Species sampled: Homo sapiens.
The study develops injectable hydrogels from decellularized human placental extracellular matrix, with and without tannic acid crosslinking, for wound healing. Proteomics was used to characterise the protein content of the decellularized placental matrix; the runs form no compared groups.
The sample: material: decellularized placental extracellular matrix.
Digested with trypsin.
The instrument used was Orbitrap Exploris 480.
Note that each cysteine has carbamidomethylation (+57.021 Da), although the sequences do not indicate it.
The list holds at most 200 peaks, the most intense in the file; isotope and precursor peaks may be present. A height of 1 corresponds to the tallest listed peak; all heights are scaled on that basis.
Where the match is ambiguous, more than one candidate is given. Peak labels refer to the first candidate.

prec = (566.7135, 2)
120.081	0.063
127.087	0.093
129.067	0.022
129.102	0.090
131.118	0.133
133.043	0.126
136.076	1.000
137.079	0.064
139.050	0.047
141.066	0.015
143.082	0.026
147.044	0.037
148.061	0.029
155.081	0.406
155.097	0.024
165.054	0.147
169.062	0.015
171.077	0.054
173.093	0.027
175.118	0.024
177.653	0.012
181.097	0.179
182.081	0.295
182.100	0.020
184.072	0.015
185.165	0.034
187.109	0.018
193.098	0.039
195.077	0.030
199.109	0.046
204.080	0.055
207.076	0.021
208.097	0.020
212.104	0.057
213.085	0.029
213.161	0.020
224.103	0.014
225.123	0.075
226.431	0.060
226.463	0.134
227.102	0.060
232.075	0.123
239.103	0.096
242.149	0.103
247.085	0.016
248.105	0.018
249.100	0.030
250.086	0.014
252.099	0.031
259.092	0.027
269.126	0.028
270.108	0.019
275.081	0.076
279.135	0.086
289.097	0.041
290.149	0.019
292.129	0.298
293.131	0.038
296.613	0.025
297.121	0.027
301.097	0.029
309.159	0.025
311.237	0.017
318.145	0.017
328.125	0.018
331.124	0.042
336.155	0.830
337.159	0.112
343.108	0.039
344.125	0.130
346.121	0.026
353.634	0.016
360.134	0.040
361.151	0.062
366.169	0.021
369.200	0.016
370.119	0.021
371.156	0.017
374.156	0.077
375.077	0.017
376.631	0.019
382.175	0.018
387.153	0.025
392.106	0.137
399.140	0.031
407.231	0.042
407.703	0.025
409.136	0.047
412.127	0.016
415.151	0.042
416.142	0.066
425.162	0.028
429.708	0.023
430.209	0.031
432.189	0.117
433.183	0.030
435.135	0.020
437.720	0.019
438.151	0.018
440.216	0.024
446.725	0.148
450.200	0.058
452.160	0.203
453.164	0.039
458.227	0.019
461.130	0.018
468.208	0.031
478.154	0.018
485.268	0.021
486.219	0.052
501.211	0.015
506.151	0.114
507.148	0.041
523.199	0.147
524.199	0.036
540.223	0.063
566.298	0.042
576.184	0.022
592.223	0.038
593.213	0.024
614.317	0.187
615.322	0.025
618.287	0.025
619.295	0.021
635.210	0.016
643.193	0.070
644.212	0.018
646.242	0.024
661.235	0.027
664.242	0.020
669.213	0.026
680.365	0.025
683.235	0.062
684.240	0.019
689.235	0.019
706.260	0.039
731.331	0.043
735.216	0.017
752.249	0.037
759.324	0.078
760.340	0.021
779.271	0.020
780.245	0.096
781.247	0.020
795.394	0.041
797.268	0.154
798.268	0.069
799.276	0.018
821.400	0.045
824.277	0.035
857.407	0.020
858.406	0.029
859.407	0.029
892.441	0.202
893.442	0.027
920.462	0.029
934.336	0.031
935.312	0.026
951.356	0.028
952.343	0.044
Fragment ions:
182.081 y(1)
239.103 y(2)
336.155 y(3)
450.200 y(4)
292.129 b(2)
452.160 b(3)
523.199 b(4)
683.235 b(5)
797.268 b(6)
951.356 b(8)
318.145 y(3)-H2O
432.189 y(4)-H2O
664.242 y(6)-NH3
824.277 y(7)-NH3
435.135 b(3)-NH3
779.271 b(6)-H2O
780.245 b(6)-NH3
269.126 int NPG
346.121 int ACN
360.134 int QCA
392.106 int CAC
506.151 int CACN
133.043 imm. C(cam)
136.076 imm. Y
137.079 imm. Y M+1
293.131 b(2) M+1
337.159 y(3) M+1
453.164 b(3) M+1
524.199 b(4) M+1
684.240 b(5) M+1
781.247 b(6)-NH3 M+1
798.268 b(6) M+1
799.276 b(6) M+2
Top candidate: YQCACNPGY 99%
Mods: only the fixed ones
Molecular formula: C47H65N13O16S2
Calculated mass: 1131.4114 Da
Error: +1.0 ppm
Matched intensity: 44%
Bonds covered: 7 of 8
From protein: Fibrillin-1 (FBN1, P35555)
Species: Homo sapiens
Observed mass: 1131.412 Da
Peptide ends: one end was not made by the enzyme
Residues the ladder does not order: Y1-Q2